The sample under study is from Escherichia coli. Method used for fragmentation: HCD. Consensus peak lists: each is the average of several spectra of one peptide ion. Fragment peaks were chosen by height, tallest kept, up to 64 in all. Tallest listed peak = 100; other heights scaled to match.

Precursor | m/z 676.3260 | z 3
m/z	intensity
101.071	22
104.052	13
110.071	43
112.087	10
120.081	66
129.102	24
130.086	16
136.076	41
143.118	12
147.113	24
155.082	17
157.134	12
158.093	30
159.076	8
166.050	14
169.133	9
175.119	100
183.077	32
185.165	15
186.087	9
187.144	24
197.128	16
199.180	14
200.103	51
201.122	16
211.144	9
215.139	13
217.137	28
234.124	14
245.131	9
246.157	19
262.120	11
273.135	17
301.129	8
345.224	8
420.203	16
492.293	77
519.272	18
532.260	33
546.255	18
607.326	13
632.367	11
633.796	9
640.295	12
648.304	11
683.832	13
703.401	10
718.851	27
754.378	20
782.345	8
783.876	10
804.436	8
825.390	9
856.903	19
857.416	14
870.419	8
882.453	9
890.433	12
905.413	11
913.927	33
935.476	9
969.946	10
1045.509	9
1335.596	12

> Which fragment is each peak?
[(101.071, "Imm-Q"), (112.087, "Imm-R-NH3"), (120.081, "Imm-F"), (136.076, "Imm-Y"), (158.093, "y1-NH3+"), (175.119, "y1+"), (183.077, "b2-NH3+"), (200.103, "b2+"), (345.224, "y3+"), (492.293, "y4+"), (607.326, "y5+"), (754.378, "y6+"), (882.453, "y7+"), (969.946, "y16-NH3++"), (1045.509, "y8+")]

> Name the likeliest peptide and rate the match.
* AQSFEVVAQYQFDFGLR with a sodium ion in place of a proton (+21.982 Da); the site is not settled	confident

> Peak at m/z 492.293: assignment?
The signal at m/z 492.293 is annotated y4+: the last 4 residues (FGLR), charge 1+.

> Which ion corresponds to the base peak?
m/z 175.119 is identified as y1+, representing the last residue (R), charge 1+.

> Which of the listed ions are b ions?
b2.